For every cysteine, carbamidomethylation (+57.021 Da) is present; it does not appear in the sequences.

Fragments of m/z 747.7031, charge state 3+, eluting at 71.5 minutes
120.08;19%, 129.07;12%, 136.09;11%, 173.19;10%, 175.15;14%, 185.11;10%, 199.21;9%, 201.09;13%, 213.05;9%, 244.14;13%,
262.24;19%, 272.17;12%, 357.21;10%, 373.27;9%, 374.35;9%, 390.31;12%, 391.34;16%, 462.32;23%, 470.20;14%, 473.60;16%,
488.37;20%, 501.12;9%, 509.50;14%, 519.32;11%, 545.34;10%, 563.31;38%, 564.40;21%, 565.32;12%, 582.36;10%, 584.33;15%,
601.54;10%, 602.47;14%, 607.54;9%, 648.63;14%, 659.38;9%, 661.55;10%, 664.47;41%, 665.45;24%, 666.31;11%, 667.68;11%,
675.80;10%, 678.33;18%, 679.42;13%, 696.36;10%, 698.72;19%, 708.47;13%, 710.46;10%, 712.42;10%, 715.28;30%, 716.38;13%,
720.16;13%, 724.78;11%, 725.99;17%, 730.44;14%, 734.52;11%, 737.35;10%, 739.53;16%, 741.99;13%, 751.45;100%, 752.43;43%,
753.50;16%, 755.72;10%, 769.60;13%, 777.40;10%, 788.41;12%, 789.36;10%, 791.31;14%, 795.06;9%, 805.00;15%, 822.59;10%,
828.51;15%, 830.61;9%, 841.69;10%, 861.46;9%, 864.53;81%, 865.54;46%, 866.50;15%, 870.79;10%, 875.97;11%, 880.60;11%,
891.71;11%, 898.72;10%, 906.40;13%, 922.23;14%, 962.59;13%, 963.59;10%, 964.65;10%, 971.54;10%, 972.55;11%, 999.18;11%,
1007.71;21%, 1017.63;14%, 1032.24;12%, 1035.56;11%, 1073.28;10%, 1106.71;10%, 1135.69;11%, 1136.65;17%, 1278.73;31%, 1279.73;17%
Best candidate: ISTSVIM[Oxidation]ESAAGDVLSTTAESR
Probability correct: 0.99
Mods: oxidation on M7; Calculated mass: 2240.0842 Da; Precursor error: +1.5 ppm; Bonds covered: 13 of 21; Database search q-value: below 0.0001; Protein: Filamin/ABP280 repeat-containing protein (TGME49_271780, S8F1N8); Protein's organism: Toxoplasma gondii
Assignments:
* 751.45 = y7
* 864.53 = y8
* 865.54 = y8+i
* 752.43 = y7+i
* 664.47 = y6
* 563.31 = y5
* 1278.73 = b13
* 462.32 = y4
* 488.37 = b5
* 262.24 = y2
* 1279.73 = b13+i
* 391.34 = y3
* 730.44 = b7-H2O
* 175.15 = y1
* 741.99 = prec-H2O³⁺
* 1035.56 = b10
* 1135.69 = y11
* 1106.71 = b11
* 173.19 = a2
* 582.36 = b12²⁺
* 963.59 = y9
* 373.27 = y3-H2O

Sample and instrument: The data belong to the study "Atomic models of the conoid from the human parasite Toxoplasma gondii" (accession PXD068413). organism=Toxoplasma gondii. Proteins were digested with trypsin. The measurements were made on Orbitrap Eclipse. Fragment m/z values are accurate only to about 0.5.